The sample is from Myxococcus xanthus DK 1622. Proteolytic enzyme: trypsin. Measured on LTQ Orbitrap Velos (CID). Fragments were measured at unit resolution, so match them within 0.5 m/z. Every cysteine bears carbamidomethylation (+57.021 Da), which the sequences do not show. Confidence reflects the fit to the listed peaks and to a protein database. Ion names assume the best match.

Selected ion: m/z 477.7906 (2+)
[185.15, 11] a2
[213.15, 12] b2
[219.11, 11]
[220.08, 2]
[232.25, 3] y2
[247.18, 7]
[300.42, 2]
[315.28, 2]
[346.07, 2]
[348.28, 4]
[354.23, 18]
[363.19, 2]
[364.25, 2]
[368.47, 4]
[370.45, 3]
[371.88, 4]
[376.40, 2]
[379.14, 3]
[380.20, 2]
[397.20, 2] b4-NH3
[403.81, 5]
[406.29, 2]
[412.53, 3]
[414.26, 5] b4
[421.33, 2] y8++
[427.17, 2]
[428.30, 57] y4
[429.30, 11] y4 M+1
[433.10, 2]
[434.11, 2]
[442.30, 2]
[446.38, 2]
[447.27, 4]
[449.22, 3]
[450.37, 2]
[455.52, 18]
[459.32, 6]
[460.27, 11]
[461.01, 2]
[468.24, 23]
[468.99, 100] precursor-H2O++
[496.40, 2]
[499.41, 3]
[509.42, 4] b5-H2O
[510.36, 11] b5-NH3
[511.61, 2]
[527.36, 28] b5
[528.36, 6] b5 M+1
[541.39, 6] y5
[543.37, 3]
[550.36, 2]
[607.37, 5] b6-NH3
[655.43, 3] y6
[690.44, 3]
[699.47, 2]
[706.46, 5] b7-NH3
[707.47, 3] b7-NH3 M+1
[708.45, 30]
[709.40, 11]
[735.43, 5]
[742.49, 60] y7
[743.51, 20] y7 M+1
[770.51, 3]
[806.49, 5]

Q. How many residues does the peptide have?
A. Its length is 9 residues.

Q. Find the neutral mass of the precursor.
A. The value is 953.567 Da, the product of (m/z − 1.00728) and 2.

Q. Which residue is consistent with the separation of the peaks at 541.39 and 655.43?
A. Delta = 114.04; match: asparagine (N) (residue mass 114.04).

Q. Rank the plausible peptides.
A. LVSNIPVGR (confidence 99%)

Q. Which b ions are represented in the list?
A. b2, b4 and b5.

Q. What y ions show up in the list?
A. y2, y4, y5, y6, y7 and y8.